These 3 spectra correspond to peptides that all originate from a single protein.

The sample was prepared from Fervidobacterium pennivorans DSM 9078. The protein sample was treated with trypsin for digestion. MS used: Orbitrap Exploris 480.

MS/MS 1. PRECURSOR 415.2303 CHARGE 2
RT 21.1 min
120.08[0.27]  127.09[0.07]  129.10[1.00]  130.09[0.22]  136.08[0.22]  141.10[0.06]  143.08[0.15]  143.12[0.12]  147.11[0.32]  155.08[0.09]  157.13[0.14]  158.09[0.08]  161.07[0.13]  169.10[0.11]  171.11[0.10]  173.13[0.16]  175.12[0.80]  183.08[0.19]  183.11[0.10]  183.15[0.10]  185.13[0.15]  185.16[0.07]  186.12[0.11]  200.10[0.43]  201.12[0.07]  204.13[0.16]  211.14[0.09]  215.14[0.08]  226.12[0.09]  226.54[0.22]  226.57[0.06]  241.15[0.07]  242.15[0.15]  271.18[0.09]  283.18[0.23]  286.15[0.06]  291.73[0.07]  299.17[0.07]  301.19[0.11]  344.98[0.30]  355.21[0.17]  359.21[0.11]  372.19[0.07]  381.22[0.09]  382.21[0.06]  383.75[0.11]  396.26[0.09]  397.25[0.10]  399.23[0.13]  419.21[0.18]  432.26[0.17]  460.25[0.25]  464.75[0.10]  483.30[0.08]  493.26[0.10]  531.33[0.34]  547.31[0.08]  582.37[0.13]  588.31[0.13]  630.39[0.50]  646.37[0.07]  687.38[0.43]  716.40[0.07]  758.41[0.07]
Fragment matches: {"y1 +R": 175.12, "y4 +GVE": 460.25, "y7 +GGI": 687.38, "y8 +A": 758.41, "b2 +AA": 143.08, "b3 +G": 200.10, "y1-NH3": 158.09, "y2-H2O": 286.15, "internal AGGI": 299.17}
Call: AAGGIGVER
Reliability: 98%

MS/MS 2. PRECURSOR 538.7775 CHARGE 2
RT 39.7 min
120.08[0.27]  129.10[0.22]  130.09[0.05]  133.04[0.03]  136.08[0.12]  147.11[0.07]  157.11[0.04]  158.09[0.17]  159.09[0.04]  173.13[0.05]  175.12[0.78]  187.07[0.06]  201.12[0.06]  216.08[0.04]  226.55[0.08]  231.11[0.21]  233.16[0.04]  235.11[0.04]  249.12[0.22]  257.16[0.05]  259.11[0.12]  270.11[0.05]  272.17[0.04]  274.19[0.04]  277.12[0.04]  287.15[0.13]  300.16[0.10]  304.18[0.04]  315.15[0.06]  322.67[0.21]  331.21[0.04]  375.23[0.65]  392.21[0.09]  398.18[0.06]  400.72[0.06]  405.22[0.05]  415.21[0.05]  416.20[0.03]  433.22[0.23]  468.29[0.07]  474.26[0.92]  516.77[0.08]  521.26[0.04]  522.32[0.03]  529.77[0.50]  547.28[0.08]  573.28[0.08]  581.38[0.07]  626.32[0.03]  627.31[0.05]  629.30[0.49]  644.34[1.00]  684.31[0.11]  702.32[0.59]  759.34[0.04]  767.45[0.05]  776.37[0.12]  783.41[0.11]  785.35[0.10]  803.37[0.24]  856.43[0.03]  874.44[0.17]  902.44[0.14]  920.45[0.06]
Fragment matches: {"y1 +R": 175.12, "y2 +V": 274.19, "y3 +T": 375.23, "y5 +GD": 547.28, "y6 +P": 644.34, "y6 2+": 322.67, "y7 2+ +R": 400.72, "y8 2+ +F": 474.26, "b2 +EF": 277.12, "b3 +R": 433.22, "b6 +PGD": 702.32, "b7 +T": 803.37, "b8 +V": 902.44, "y1-H2O": 157.11, "y1-NH3": 158.09, "y2-NH3": 257.16, "y6-H2O": 626.32, "y6-NH3": 627.31, "y7-NH3": 783.41, "y7-NH3 2+": 392.21, "b2-H2O": 259.11, "b3-H2O": 415.21, "b3-NH3": 416.20, "b6-H2O": 684.31, "b7-H2O": 785.35, "a2": 249.12, "a3": 405.22, "a8": 874.44, "precursor-H2O 2+": 529.77, "internal TV-CO": 173.13, "internal TV": 201.12, "internal PGD": 270.11, "internal FR": 304.18, "imm F": 120.08}
Call: EFRPGDTVR
Reliability: 99%

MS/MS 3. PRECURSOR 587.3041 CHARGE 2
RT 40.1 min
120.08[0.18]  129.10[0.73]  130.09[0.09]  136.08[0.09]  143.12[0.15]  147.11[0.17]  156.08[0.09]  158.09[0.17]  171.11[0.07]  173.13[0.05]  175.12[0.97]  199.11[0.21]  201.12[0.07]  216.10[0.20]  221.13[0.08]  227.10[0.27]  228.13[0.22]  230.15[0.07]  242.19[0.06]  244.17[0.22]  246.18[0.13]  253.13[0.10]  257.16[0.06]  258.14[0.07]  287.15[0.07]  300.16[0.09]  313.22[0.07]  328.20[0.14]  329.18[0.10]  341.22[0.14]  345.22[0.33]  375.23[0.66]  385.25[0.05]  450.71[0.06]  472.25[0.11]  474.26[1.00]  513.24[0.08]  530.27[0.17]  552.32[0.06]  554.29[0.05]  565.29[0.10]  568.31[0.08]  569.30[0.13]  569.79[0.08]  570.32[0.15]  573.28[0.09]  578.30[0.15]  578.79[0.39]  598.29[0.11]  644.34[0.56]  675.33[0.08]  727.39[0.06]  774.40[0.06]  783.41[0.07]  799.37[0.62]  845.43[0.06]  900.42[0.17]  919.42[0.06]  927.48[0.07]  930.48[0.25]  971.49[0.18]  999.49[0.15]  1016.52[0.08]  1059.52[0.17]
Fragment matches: {"y1 +R": 175.12, "y3 +TV": 375.23, "y6 +PGD": 644.34, "y8 2+ +FR": 474.26, "b2 +PE": 227.10, "b4 +FR": 530.27, "b7 +PGD": 799.37, "b8 +T": 900.42, "b8 2+": 450.71, "b9 +V": 999.49, "y1-NH3": 158.09, "y2-NH3": 257.16, "y4-H2O": 472.25, "y7-NH3": 783.41, "y8-NH3": 930.48, "y9-NH3": 1059.52, "b4-NH3": 513.24, "a2": 199.11, "a9": 971.49, "precursor-H2O 2+": 578.30, "precursor-NH3 2+": 578.79, "internal TV-CO": 173.13, "internal TV": 201.12, "imm F": 120.08}
Call: PEFRPGDTVR
Reliability: 98%

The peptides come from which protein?
Large ribosomal subunit protein bL19 (rplS, H9UBZ5).

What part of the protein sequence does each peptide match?
PEFRPGDTVR (19-28), EFRPGDTVR (20-28), AAGGIGVER (66-74).

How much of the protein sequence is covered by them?
covered=19; length=115 residues; coverage=17%